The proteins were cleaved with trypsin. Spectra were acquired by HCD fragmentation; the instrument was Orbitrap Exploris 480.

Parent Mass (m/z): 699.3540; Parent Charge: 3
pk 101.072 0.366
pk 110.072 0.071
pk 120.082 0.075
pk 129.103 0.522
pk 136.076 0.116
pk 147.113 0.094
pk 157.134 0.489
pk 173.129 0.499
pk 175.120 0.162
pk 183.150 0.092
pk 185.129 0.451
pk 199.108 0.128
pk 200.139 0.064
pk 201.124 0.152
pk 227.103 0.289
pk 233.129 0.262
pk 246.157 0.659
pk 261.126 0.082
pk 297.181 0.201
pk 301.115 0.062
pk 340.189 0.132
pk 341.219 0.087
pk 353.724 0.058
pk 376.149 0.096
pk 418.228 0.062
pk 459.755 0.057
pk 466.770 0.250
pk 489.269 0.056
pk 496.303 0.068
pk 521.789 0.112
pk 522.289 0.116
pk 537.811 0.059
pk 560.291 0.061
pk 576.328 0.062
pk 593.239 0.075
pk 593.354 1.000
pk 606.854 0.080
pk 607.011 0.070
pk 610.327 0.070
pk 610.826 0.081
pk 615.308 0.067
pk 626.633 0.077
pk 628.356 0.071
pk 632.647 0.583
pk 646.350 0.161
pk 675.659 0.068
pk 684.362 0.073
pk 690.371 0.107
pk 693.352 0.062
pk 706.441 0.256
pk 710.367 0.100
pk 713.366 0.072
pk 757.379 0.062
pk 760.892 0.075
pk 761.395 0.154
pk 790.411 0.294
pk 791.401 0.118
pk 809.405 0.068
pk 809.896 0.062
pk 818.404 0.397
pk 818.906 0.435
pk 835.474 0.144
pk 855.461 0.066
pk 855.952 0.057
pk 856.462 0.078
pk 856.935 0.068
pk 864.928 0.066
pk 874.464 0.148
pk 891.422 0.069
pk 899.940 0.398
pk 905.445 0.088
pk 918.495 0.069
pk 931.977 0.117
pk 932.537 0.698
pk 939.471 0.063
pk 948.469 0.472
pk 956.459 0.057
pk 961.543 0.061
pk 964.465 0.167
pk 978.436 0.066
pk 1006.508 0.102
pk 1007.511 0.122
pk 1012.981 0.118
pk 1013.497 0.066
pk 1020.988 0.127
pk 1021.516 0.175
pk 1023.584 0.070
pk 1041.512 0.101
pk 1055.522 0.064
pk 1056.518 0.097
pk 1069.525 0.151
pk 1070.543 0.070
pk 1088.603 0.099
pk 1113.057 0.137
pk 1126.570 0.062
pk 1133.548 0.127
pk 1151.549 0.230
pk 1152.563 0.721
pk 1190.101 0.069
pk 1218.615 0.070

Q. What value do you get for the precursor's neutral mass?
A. M = (m/z − 1.00728) × 3 = 2095.040 Da.

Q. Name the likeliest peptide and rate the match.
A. SLPYDTAEMGLKGSPTSVSR
Probability: 99%

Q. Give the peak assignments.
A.
ion	m/z
y18³⁺	632.65
a2	173.13
y18²⁺	948.47
y16²⁺+i	818.91
y17²⁺	899.94
y16²⁺	818.40
y8	790.41
y1	175.12
y6	646.35
b2	201.12
Y immonium	136.08
y14²⁺	710.37
y11	1088.60
int(PYD)	376.15
y12²⁺+i	610.83
y15²⁺	760.89
y12²⁺	610.33
y9	918.50
y17-NH3²⁺	891.42
y16-H2O²⁺	809.41
y18-H2O²⁺	939.47
precursor-H2O³⁺	693.35
y16-NH3²⁺	809.90
y9²⁺	459.76